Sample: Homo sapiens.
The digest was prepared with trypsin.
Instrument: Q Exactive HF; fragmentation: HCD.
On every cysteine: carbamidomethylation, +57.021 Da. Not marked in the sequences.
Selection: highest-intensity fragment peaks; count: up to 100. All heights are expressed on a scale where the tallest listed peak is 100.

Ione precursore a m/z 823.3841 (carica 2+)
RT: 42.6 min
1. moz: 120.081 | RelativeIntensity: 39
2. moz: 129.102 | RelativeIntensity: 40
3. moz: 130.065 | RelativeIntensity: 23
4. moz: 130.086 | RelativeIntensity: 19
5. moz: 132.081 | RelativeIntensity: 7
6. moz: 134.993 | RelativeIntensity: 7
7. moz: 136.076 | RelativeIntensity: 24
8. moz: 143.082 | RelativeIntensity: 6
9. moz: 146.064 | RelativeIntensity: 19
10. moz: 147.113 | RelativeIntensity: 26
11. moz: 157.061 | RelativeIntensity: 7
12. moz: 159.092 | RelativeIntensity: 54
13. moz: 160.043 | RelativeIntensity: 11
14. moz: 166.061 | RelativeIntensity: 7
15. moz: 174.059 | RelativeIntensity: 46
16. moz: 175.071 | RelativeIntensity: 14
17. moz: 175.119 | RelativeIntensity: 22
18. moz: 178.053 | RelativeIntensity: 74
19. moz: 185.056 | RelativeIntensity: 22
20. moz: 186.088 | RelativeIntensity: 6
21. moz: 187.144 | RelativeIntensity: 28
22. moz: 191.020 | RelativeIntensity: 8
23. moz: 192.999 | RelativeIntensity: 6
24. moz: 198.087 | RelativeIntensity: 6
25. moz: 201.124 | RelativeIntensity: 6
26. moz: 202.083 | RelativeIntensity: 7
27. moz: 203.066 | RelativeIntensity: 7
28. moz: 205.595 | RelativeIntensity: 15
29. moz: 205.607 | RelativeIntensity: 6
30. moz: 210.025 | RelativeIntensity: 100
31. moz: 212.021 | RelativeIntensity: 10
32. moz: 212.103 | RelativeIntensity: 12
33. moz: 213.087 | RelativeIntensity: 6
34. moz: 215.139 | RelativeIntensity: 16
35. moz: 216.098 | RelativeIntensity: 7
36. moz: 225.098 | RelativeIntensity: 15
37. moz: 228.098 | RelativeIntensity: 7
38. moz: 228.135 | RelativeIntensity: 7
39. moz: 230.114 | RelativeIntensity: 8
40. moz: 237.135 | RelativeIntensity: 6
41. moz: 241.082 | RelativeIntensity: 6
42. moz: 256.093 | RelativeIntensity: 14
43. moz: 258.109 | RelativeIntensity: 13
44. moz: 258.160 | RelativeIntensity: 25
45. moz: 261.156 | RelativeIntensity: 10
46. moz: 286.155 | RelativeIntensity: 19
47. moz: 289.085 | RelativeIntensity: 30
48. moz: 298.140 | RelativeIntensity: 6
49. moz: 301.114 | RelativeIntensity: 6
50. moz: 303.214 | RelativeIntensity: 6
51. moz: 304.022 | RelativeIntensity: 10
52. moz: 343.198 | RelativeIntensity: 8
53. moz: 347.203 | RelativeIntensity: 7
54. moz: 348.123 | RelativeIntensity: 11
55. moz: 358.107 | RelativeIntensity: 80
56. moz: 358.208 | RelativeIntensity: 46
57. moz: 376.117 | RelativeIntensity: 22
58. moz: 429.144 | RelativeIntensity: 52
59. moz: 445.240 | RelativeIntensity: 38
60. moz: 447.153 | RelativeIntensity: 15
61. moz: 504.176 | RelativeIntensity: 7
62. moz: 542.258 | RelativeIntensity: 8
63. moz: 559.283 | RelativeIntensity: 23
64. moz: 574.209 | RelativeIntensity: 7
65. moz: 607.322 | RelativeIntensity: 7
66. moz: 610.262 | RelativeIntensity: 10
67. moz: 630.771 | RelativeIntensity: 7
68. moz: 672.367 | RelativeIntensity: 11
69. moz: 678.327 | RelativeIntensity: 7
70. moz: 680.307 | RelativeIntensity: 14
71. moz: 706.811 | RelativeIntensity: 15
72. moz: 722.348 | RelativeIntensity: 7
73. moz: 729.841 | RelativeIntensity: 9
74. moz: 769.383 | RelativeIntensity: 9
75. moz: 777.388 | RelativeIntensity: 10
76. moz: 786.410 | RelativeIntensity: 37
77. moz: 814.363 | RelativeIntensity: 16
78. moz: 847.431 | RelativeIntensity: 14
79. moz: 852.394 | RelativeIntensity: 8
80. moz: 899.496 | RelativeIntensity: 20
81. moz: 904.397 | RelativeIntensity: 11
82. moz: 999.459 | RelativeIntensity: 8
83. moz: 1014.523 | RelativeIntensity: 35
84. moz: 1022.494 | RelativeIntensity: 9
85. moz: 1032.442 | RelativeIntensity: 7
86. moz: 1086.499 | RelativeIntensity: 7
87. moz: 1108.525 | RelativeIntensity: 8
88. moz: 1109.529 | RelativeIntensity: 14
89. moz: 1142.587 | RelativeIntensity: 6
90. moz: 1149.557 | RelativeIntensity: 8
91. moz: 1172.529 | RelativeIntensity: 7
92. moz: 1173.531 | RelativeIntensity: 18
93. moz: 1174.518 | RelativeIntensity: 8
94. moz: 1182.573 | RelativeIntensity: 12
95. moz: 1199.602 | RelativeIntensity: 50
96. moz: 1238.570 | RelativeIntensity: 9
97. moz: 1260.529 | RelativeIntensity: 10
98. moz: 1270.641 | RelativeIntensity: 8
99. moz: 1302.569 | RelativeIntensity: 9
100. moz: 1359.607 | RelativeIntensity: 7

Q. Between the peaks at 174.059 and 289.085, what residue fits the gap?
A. The residue matching the gap of 115.026 is aspartate (D), residue mass 115.027.

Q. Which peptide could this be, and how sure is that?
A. [+42.0106]-MDSAGQDINLNSPNK, 99%

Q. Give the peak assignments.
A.
mz,ion
358.107,b3-H2O
429.144,b4-H2O
1199.602,y11
358.208,y3
174.059,b1
129.102,y1-H2O
445.240,y4
786.410,y7
1014.523,y9
289.085,b2
147.113,y1
559.283,y5
376.117,b3
899.496,y8
130.086,y1-NH3
146.064,a1
447.153,b4
1182.573,y11-NH3
348.123,a3
672.367,y6
261.156,y2
769.383,y7-NH3
1270.641,y12
542.258,y5-NH3
216.098,int. SAG
504.176,b5
301.114,int. GQD
198.087,int. SAG-H2O
1142.587,y10

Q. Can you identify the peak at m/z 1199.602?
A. m/z 1199.602 corresponds to y11, i.e. the last 11 residues (GQDINLNSPNK), charge 1+.

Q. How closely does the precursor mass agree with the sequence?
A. By calculation the m/z is 823.3780, which means an error of +7.5 ppm.